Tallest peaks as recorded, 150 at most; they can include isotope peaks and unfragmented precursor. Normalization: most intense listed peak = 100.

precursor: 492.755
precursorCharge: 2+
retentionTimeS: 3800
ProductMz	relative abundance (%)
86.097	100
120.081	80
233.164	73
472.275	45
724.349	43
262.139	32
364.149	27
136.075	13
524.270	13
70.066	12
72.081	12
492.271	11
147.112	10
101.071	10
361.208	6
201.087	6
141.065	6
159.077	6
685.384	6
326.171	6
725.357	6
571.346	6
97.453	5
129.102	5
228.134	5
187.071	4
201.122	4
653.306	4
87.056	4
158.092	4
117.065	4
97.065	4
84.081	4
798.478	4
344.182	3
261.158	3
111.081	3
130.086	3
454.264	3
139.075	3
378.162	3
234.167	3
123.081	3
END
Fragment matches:
m/z 147.11: y1 +K
m/z 262.14: y2 +D
m/z 361.21: y3 +V
m/z 524.27: y4 +Y
m/z 653.31: y5 +E
m/z 724.35: y6 +A
m/z 261.16: b2 +FI
m/z 129.10: y1-H2O
m/z 130.09: y1-NH3
m/z 344.18: y3-NH3
m/z 233.16: a2
m/z 201.09: int AE
m/z 364.15: int AEY
m/z 378.16: int YVD
m/z 72.08: imm. V
m/z 84.08: imm. K-NH3
m/z 86.10: imm. L/I
m/z 120.08: imm. F
m/z 136.08: imm. Y
m/z 234.17: a2 iso1
m/z 725.36: y6 iso1
Putative peptide: FIAEYVDK (99%)
Calculated mass: 983.4964 Da | Cleavages seen: 6 of 7 | Protein match: Alpha-amylase (CHLRE_08g384750v5, A0A2K3DIB0) | Protein positions: 280-287 | Species: Chlamydomonas reinhardtii | Residues whose order the peaks leave open: F1-I2

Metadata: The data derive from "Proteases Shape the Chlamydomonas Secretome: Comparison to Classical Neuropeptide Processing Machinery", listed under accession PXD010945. Organism of origin: Chlamydomonas reinhardtii. The sample: material: soluble secretome of mating gametes; extract: SDS-PAGE gel slice, tryptic digest. Proteins were cut into peptides with trypsin. MS used: Orbitrap Fusion.